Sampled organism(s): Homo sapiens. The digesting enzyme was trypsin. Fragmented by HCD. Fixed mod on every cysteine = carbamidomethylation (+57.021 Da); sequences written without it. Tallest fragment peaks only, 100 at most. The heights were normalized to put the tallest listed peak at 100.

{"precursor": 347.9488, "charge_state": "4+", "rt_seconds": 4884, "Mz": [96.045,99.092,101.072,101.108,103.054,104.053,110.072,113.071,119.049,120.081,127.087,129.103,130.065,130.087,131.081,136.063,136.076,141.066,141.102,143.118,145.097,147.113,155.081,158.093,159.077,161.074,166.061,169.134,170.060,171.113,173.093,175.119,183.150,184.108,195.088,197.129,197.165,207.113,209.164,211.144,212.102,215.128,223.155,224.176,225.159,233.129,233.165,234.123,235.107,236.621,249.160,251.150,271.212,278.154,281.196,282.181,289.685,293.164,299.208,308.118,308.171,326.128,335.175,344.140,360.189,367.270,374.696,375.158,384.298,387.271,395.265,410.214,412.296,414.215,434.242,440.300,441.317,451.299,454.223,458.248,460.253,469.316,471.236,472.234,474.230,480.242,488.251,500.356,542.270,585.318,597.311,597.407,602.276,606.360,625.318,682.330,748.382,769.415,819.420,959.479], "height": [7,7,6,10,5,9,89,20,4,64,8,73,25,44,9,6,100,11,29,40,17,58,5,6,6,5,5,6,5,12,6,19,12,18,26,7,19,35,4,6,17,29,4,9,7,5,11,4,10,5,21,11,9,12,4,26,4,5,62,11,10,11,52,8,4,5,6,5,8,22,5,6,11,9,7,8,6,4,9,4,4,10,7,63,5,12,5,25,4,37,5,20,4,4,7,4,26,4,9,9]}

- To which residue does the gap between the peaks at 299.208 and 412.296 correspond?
  The peaks are 113.088 apart, matching leucine or isoleucine (L/I) with residue mass 113.084.

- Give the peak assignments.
  147.113	y1 +K
278.154	y2 +M
335.175	y3 +G
472.234	y4 +H
236.621	y4(2+)
585.318	y5 +I
293.164	y5(2+)
748.382	y6 +Y
374.696	y6(2+)
819.420	y7 +A
410.214	y7(2+)
299.208	b3 +KLG
412.296	b4 +L
469.316	b5 +G
129.103	y1-H2O
130.087	y1-NH3
454.223	y4-H2O
959.479	y9-H2O
480.242	y9-H2O(2+)
224.176	b2-H2O
225.159	b2-NH3
281.196	b3-H2O
282.181	b3-NH3
141.102	b3-H2O(2+)
395.265	b4-NH3
451.299	b5-H2O
101.108	a1
271.212	a3
384.298	a4
441.317	a5
131.081	GT-CO internal
141.066	GT-H2O internal
143.118	LG-CO internal
145.097	TA-CO internal
155.081	TA-H2O internal
159.077	GT internal
171.113	LG internal
173.093	TA internal
195.088	HG internal
207.113	AY-CO internal
223.155	IH-CO internal
235.107	AY internal
251.150	IH internal
308.171	IHG internal
326.128	HGM internal
414.215	YIH internal
471.236	YIHG internal
104.053	imm M
110.072	imm H
136.076	imm Y

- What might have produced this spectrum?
  KLGLGTAYIHGMK
Conf.: secure, 99%

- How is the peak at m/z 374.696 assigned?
  At m/z 374.696 the ion is y6(2+), which denotes the last 6 residues (YIHGMK), charge 2+.

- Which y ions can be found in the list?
  y1, y2, y3, y4, y5, y6 and y7.

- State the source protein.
  Dolichol-phosphate mannosyltransferase subunit 1 (DPM1, O60762), residues 95 to 107.